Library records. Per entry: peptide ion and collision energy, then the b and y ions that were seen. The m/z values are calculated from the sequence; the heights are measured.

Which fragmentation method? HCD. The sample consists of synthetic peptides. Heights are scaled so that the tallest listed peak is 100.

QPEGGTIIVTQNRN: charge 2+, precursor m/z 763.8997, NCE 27
133.061 , 1 y1+
226.119 , 4 b2+
289.162 , 5 y2+
355.161 , 6 b3+
403.205 , 17 y3+
469.204 , 2 b5+
531.263 , 20 y4+
586.823 , 2 y11++
632.311 , 92 y5+
651.344 , 1 y12++
683.336 , 3 b7+
697.873 , 12 b13++
699.870 , 14 y13++
731.379 , 100 y6+
796.420 , 3 b8+
844.464 , 89 y7+
895.488 , 1 b9+
957.548 , 33 y8+
1058.595 , 12 y9+
1115.617 , 7 y10+
1172.638 , 11 y11+
1301.681 , 11 y12+

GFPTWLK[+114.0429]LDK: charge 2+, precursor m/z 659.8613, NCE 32
147.113 , 9 y1+
205.097 , 6 b2+
262.140 , 8 y2+
302.150 , 1 b3+
375.224 , 7 y3+
403.198 , 1 b4+
458.766 , 1 y6++
509.290 , 1 y7++
557.816 , 100 y8++
617.362 , 20 y4+
631.351 , 1 y9++
730.446 , 23 y5+
916.525 , 47 y6+
1017.573 , 35 y7+
1057.583 , 4 b8+
1114.625 , 36 y8+

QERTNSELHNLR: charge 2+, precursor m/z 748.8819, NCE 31
175.119 , 78 y1+
402.246 , 27 y3+
414.210 , 18 b3+
539.305 , 25 y4+
548.263 , 35 b9++
605.284 , 75 b10++
620.331 , 100 y10++
652.389 , 53 y5+
661.826 , 31 b11++
684.853 , 16 y11++
781.432 , 19 y6+
845.375 , 73 b7+
868.464 , 24 y7+
958.459 , 25 b8+
982.506 , 20 y8+
1083.554 , 47 y9+
1095.518 , 22 b9+
1322.645 , 41 b11+

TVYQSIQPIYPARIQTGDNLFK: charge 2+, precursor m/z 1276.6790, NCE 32
147.113 , 8 y1+
201.123 , 38 b2+
294.181 , 37 y2+
364.187 , 18 b3+
492.245 , 22 b4+
521.308 , 16 y4+
579.277 , 22 b5+
692.361 , 12 b6+
693.357 , 12 y6+
794.404 , 16 y7+
820.420 , 7 b7+
866.973 , 26 y15++
1031.060 , 7 y18++
1176.621 , 13 y20++
1191.648 , 9 y10+
1359.738 , 61 y12+
1522.801 , 25 y13+
1732.938 , 100 y15+
1860.997 , 15 y16+
1974.081 , 8 y17+

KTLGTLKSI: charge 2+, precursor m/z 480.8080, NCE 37
132.102 , 56 y1+
219.134 , 100 y2+
230.150 , 25 b2+
343.234 , 19 b3+
347.229 , 81 y3+
400.255 , 19 b4+
415.261 , 6 b8++
460.313 , 19 y4+
501.303 , 25 b5+
561.361 , 6 y5+
614.387 , 44 b6+
618.382 , 31 y6+
731.466 , 25 y7+
742.482 , 25 b7+
832.514 , 25 y8+

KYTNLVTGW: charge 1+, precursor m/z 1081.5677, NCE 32
262.119 , 7 y2+
292.166 , 18 b2+
363.166 , 8 y3+
393.213 , 17 b3+
462.235 , 29 y4+
507.256 , 17 b4+
575.319 , 32 y5+
620.340 , 64 b5+
719.409 , 100 b6+
820.456 , 38 b7+
877.478 , 26 b8+

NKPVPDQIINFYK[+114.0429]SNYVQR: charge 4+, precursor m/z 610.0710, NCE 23
175.119 , 5 y1+
283.158 , 2 y4++
303.178 , 12 y2+
326.177 , 6 b6++
340.198 , 2 b3+
383.696 , 2 y6++
390.206 , 29 b7++
402.246 , 25 y3+
439.266 , 17 b4+
446.748 , 53 b8++
478.237 , 3 y10+++
503.290 , 22 b9++
504.765 , 10 y7++
515.932 , 9 y11+++
536.319 , 1 b5+
553.626 , 3 y12+++
557.967 , 2 b13+++
560.311 , 9 b10++
565.309 , 19 y4+
586.296 , 31 y8++
624.992 , 2 b15+++
633.846 , 7 b11++
651.346 , 16 b6+
659.831 , 33 y9++
667.006 , 5 y15+++
679.352 , 9 y5+
715.377 , 3 b12++
716.852 , 100 y10++
766.384 , 27 y6+
773.394 , 88 y11++
779.405 , 64 b7+
829.936 , 24 y12++
836.446 , 4 b13++
879.962 , 3 b14++
892.489 , 51 b8+
936.984 , 3 b15++
1005.573 , 3 b9+
1008.522 , 8 y7+
1018.515 , 3 b16++
1171.585 , 5 y8+

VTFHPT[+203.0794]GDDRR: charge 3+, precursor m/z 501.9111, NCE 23
166.114 , 21 y2++
175.119 , 5 y1+
201.123 , 24 b2+
223.627 , 49 y3++
331.220 , 9 y2+
446.247 , 5 y3+
485.251 , 15 b4+
510.241 , 81 y7++
578.771 , 48 y8++
652.305 , 100 y9++
702.829 , 49 y10++
1058.479 , 9 b8+
1173.506 , 4 b9+

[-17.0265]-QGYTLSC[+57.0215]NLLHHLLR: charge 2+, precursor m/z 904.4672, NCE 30
175.119 , 43 y1+
288.203 , 30 y2+
332.124 , 10 b3+
401.287 , 37 y3+
433.172 , 60 b4+
508.312 , 6 y8++
538.346 , 100 y4+
546.256 , 24 b5+
588.327 , 13 y9++
631.843 , 44 y10++
633.288 , 20 b6+
675.405 , 94 y5+
688.385 , 25 y11++
738.909 , 20 y12++
788.489 , 49 y6+
820.440 , 6 y13++
901.573 , 16 y7+
1015.616 , 26 y8+
1020.445 , 44 b9+
1175.647 , 42 y9+
1262.679 , 86 y10+
1270.589 , 20 b11+
1375.763 , 15 y11+
1407.647 , 15 b12+
1520.731 , 11 b13+
1633.816 , 10 b14+

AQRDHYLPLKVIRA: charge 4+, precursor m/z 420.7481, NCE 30
200.103 , 1 b2+
229.658 , 6 y4++
246.156 , 6 y2+
293.705 , 6 y5++
304.649 , 16 b5++
359.240 , 64 y3+
386.180 , 48 b6++
398.774 , 25 y7++
403.920 , 1 y10+++
441.251 , 5 b11+++
442.722 , 82 b7++
455.316 , 7 y8++
458.309 , 100 y4+
471.231 , 7 b4+
491.249 , 26 b8++
494.296 , 2 y12+++
536.847 , 2 y9++
536.983 , 6 y13+++
547.791 , 6 b9++
586.404 , 31 y5+
608.290 , 20 b5+
611.838 , 2 b10++
699.488 , 6 y6+
771.353 , 8 b6+
796.540 , 11 y7+
884.437 , 23 b7+
1094.574 , 2 b9+